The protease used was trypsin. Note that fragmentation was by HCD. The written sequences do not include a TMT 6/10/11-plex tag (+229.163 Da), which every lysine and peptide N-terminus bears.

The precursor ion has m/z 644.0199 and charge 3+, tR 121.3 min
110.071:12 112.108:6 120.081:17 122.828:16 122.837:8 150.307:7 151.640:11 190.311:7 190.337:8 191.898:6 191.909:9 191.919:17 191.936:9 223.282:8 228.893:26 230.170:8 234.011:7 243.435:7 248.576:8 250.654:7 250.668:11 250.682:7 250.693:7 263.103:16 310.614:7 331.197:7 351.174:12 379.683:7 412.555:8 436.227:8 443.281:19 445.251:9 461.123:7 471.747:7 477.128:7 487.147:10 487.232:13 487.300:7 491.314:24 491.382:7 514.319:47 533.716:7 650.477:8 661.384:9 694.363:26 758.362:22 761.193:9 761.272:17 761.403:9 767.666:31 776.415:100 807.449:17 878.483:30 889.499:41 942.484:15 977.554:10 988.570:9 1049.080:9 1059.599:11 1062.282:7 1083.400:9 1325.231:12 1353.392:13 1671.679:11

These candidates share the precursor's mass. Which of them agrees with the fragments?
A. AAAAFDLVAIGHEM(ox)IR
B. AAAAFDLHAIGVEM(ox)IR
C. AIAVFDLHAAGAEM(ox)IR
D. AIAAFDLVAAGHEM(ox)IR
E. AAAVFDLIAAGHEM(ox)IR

AAAAFDLVAIGHEM(ox)IR (A). Matching b and y ions: 13 for A, 6 for B, 1 for C, 4 for D and 5 for E.

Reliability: 99%
Fragment assignments: immonium H = 110.071 | immonium F = 120.081 | cleaved tag = 230.170 | int(FD) = 263.103 | y5^2 = 351.174 | y6^2 = 379.683 | y7^2 = 436.227 | b3 = 443.281 | y8^2 = 471.747 | b4 = 514.319 | b5 = 661.384 | y6-64 = 694.363 | y6 = 758.362 | b6 = 776.415 | y7-64 = 807.449 | y8-64 = 878.483 | b7 = 889.499 | y8 = 942.484 | y9-64 = 977.554 | b8 = 988.570 | b9 = 1059.599